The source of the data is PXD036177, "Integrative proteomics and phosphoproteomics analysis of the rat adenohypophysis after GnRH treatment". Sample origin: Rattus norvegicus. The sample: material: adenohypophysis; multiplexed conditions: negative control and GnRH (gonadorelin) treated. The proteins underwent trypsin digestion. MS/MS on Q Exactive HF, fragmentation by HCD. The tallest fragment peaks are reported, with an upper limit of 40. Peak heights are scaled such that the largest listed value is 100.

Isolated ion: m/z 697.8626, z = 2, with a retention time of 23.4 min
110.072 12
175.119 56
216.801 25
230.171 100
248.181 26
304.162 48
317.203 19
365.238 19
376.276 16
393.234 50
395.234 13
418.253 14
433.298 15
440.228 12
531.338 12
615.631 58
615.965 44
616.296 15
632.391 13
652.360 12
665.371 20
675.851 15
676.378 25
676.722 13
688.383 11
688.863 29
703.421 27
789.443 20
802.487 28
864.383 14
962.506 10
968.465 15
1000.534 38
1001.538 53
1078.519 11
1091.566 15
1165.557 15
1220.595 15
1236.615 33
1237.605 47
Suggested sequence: [TMT6plex]-STLTAVC[Carbamidomethyl]EER
Conf.: 0.99
Modifications: a TMT 6/10/11-plex tag on the N-terminus and carbamidomethylation on C7
Precursor mass error: +2.3 ppm
Bonds covered: 9 of 9
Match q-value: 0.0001
From protein: Golgin B1 (Golgb1, G3V6A8)
Protein positions: 729-738
Species: Rattus norvegicus
Precursor neutral mass: 1393.711 Da
Order not fixed by the main ion series: none
Fragment matches: 175.119 y1, 230.171 intact tag, 304.162 y2, 317.203 b1, 418.253 b2, 531.338 b3, 632.391 b4, 688.863 prec-H2O(2+), 703.421 b5, 802.487 b6, 864.383 y7, 962.506 b7, 1078.519 y9, 1091.566 b8, 1220.595 b9